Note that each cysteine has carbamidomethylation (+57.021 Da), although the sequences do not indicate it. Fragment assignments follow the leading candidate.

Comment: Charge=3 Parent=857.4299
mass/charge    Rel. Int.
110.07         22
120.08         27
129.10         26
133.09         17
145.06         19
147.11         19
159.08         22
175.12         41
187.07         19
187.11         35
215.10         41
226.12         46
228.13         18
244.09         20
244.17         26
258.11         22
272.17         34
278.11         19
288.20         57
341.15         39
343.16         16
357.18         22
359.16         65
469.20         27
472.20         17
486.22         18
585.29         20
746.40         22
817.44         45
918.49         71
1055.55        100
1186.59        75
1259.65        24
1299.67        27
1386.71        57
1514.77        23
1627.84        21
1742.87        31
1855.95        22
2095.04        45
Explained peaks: y1 at 175.12 | y2 at 288.20 | y6 at 746.40 | y7 at 817.44 | y8 at 918.49 | y9 at 1055.55 | y10 at 1186.59 | y11 at 1299.67 | y12 at 1386.71 | y13 at 1514.77 | y14 at 1627.84 | y15 at 1742.87 | y16 at 1855.95 | b2 at 145.06 | b4 at 359.16 | y18-H2O at 2095.04 | b3-H2O at 226.12 | b4-H2O at 341.15 | int(AS) at 159.08 | int(SV) at 187.11 | int(VD) at 215.10 | int(VQ) at 228.13 | int(QE) at 258.11 | int(DVQ) at 343.16 | int(VQE) at 357.18 | int(DVQE) at 472.20 | int(QELD) at 486.22 | imm. H at 110.07
Leading candidate: GSVDVQELDLQSLMHTASELEIR (99%)
Molecular formula: C108H180N30O40S
Monoisotopic mass: 2569.2694 Da
Explained intensity: 79%
Cleavages seen: 15 of 22
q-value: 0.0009
Neutral mass: 2569.268 Da

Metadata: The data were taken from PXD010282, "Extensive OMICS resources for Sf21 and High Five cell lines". The study covers Spodoptera frugiperda and Trichoplusia ni. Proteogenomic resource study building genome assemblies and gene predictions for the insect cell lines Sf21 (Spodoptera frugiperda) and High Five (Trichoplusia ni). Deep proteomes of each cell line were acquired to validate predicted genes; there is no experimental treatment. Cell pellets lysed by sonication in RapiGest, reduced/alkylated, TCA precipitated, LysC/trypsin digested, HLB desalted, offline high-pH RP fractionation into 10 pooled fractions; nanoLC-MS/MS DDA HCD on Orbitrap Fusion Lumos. Sample conditions: strain: Sf21; material: cells; extract: tryptic peptides, high pH reversed-phase prefractionated; method: MaxQuant Andromeda peak list, HCD FTMS. Proteolytic enzyme: trypsin. The software merged each recognised isotope cluster into one peak at charge 1.